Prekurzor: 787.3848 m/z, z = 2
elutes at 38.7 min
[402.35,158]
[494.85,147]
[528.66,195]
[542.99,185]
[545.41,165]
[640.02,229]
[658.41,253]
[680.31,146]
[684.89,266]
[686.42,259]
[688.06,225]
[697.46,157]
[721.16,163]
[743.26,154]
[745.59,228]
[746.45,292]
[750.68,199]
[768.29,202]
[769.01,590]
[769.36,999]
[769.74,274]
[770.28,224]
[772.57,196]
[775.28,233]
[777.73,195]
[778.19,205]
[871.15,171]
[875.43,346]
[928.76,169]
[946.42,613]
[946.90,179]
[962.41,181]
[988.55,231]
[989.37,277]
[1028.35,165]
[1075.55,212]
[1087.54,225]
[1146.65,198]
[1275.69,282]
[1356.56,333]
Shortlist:
* AQVEAEAEEAKAEAK (firm)
Modified residues: none
Precursor error: -5.1 ppm
Bond coverage: 9 of 14
Measured neutral mass: 1572.755 Da
Order not fixed by the main ion series: A1-Q2, E9-A10, K11-E13, A14-K15
Peaks accounted for:
y7: 746.45
y8: 875.43
y9: 946.42
y10: 1075.55
y11: 1146.65
y12: 1275.69
y13^2: 688.06
b10: 1028.35
b13: 1356.56

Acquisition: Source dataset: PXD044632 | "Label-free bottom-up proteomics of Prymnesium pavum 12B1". The biological material was derived from Prymnesium parvum. Sample details: strain: 12B1; material: lyophilized cell pellet; extract: tryptic peptides (urea/SDS lysate). Protease used: trypsin. The instrument was Orbitrap Fusion, and the fragmentation method was CID. MS2 resolution: low (0.5 m/z tolerance).